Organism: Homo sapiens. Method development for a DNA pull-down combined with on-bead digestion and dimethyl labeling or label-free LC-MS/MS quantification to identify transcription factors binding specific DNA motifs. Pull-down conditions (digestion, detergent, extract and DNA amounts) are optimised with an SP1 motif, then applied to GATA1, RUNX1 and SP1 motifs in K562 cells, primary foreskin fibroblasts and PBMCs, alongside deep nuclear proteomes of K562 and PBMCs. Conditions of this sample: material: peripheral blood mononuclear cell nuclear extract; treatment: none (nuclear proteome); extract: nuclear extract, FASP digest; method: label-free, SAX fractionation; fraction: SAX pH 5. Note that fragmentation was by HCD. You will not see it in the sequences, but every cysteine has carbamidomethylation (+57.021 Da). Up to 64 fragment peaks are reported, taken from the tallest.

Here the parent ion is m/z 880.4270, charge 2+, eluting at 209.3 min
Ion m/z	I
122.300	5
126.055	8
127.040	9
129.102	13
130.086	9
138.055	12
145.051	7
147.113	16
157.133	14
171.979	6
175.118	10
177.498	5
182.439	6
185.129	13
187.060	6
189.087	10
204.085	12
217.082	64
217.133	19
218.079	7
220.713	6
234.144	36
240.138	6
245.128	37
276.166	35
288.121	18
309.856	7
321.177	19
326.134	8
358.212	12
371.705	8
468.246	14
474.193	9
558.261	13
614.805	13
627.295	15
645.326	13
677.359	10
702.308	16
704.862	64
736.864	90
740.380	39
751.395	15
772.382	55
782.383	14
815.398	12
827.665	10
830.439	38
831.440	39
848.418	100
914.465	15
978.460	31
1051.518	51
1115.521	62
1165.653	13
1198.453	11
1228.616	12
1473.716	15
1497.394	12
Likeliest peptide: SEAPFLHYLSM[+15.9949]FSSK (0.99)
Calculated monoisotopic mass: 1758.8287 Da
Backbone bonds with an ion: 11 of 14
Source protein: Coronin-1A (CORO1A, P31146)
Position in protein: 299-313
Observed mass: 1758.839 Da
Order not fixed by the main ion series: S1-E2, P4-F5, S10-M11
Ion assignments: y1-18 at 129.102, y1-17 at 130.086, y1 at 147.113, a2 at 189.087, b2 at 217.082, PF-28 internal at 217.133, y2 at 234.144, PF internal at 245.128, b3 at 288.121, y3 at 321.177, PFL internal at 358.212, y4 at 468.246, y9^2 at 558.261, y10^2 at 614.805, b6 at 645.326, y6 at 702.308, y12-64^2 at 704.862, y12^2 at 736.864, y13-64^2 at 740.380, y7-64 at 751.395, y13^2 at 772.382, b7 at 782.383, y7 at 815.398, p-64^2 at 848.418, y8-64 at 914.465, y8 at 978.460, y9-64 at 1051.518, y9 at 1115.521, y10 at 1228.616